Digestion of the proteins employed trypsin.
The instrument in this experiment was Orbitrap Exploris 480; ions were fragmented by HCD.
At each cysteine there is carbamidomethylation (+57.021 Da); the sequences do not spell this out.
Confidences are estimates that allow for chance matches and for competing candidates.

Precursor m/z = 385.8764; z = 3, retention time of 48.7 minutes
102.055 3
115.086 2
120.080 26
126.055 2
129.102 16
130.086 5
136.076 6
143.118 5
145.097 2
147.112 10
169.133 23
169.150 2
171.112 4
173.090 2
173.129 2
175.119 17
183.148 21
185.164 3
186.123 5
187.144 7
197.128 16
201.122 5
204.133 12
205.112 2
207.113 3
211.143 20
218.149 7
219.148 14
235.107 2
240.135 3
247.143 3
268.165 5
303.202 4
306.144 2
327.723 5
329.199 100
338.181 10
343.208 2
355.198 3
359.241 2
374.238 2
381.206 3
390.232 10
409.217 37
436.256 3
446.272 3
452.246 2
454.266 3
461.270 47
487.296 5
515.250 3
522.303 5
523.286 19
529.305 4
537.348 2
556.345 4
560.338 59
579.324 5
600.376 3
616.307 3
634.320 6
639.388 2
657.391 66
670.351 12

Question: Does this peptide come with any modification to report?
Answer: No modifications to list.

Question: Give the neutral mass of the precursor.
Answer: The neutral mass is 1154.607 Da, from (m/z − 1.00728) × 3.

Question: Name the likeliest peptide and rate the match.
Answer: FKAETGIAYR
Est. probability: 98%

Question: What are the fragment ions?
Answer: 102.055 -> immonium E; 120.080 -> immonium F; 136.076 -> immonium Y; 175.119 -> y1; 205.112 -> y3++; 329.199 -> b3-H2O; 338.181 -> y2; 409.217 -> y3; 522.303 -> y4; 579.324 -> y5; 616.307 -> b6-H2O; 634.320 -> b6
Another precursor seems to contribute: LPVASVGK [z=2] - 147.112 -> y1; 204.133 -> y2; 211.143 -> b2; 303.202 -> y3; 390.232 -> y4; 461.270 -> y5; 560.338 -> y6; 657.391 -> y7